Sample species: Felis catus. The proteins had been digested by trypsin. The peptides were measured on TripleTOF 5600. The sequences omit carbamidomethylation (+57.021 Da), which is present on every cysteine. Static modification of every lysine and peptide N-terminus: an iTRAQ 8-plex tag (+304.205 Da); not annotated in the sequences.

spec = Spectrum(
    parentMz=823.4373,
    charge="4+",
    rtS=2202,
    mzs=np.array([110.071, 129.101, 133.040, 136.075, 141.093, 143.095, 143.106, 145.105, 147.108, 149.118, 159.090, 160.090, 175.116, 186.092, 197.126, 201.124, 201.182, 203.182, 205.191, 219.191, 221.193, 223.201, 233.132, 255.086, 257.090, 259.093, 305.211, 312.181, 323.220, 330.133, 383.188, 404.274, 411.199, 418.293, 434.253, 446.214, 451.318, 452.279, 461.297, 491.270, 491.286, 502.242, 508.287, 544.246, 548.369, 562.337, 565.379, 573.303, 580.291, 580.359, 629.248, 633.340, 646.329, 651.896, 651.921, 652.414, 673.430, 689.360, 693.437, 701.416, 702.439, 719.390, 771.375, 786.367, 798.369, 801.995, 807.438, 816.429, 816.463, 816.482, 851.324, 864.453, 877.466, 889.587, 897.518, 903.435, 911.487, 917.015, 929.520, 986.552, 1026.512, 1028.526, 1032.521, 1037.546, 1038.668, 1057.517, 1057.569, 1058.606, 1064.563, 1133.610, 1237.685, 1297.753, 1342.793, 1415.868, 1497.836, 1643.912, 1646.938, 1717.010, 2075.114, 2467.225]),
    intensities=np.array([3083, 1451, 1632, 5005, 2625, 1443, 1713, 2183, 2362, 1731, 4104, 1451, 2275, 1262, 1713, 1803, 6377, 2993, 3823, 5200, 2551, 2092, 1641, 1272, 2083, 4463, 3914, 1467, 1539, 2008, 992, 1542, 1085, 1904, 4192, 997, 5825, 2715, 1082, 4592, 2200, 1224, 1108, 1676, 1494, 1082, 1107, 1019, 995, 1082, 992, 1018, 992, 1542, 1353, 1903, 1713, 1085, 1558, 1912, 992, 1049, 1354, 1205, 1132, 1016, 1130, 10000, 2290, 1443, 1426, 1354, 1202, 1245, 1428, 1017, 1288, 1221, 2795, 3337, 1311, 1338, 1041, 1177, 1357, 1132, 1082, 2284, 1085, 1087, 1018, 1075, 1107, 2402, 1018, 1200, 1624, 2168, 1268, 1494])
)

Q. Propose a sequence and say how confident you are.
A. EGPIDLGACNQDDWISAVRPVIEK
Match probability: 99%

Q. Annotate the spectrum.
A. imm C(cam) 133.040, imm W 159.090, intact tag 305.211, internal GPID 383.188, b(1) 434.253, y(1) 451.318, b(2) 491.270, y(2)-18 562.337, y(2) 580.359, y(9)^2 651.896, y(3) 693.437, b(4) 701.416, b(5) 816.429, b(6) 929.520, b(7) 986.552, y(15)^2 1037.546, b(8) 1057.569, y(10) 1415.868, y(12) 1717.010

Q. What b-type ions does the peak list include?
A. b1, b2, b4, b5, b6, b7 and b8.

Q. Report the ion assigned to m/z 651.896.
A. The annotation at m/z 651.896 is y(9)^2, which stands for the last 9 residues (SAVRPVIEK), charge 2+.

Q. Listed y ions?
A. y1, y2, y3, y9, y10, y12 and y15.

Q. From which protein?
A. Ubiquitin carboxyl-terminal hydrolase (UCHL5, A0ABI7Y4R4), residues 195 to 218.